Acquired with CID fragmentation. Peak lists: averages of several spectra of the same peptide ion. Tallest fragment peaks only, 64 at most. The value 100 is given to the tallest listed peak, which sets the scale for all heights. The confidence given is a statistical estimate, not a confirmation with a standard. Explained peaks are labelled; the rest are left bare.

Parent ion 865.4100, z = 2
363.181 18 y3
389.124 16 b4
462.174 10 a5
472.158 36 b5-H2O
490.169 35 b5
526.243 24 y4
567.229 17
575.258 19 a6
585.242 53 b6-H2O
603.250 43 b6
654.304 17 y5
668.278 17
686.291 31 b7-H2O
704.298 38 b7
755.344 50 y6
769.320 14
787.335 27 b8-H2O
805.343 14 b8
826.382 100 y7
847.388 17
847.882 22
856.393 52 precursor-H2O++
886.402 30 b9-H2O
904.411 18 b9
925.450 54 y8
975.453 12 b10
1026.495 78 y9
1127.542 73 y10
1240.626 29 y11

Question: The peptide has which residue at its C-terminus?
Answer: Lysine, K.

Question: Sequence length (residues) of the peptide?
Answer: 16 residues in total.

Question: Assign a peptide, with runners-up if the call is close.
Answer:
1. TDDGTLTTVATQYSEK (prob. 99%)

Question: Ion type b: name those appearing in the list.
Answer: b4, b5, b6, b7, b8, b9 and b10.

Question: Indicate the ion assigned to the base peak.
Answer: m/z 826.382 is due to y7, that is, the last 7 residues (ATQYSEK), charge 1+.

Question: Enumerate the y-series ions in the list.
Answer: y3, y4, y5, y6, y7, y8, y9, y10 and y11.

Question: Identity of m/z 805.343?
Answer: The ion observed at m/z 805.343 is b8. It represents the first 8 residues (TDDGTLTT), charge 1+.